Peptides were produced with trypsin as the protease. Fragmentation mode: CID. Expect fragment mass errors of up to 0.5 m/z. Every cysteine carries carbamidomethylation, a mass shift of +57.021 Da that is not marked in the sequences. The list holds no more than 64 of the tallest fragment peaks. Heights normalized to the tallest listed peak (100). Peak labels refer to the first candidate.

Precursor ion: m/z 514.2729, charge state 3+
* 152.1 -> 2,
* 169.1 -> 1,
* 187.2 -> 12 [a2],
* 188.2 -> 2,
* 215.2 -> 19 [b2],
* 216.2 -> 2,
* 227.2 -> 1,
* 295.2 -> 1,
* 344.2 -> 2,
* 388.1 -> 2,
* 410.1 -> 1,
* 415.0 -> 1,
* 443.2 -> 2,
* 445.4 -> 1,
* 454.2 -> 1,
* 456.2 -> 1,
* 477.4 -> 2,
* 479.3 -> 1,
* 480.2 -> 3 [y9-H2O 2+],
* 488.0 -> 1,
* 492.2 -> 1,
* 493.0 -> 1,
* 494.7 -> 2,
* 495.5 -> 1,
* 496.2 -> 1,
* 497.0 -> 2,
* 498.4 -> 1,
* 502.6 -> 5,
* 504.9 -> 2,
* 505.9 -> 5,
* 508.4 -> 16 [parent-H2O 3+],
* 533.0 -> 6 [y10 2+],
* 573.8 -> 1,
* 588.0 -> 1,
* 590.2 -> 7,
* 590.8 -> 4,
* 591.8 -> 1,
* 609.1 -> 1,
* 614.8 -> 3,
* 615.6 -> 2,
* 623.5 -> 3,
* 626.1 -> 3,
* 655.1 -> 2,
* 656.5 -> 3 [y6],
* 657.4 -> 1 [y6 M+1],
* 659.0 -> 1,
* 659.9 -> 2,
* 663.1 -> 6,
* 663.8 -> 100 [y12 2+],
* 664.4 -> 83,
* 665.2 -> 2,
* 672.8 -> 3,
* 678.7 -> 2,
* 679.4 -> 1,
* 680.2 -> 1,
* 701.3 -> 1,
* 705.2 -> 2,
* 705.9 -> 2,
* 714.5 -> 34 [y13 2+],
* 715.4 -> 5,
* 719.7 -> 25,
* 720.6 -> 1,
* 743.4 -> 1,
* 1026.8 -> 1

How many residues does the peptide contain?
Residue count: 14.

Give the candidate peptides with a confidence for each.
LTFDSSFSPNTGK[Label:13C(6)]K[Label:13C(6)] [confident]

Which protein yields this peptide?
Non-selective voltage-gated ion channel VDAC1 (Vdac1, Q60932), residues 110 to 123.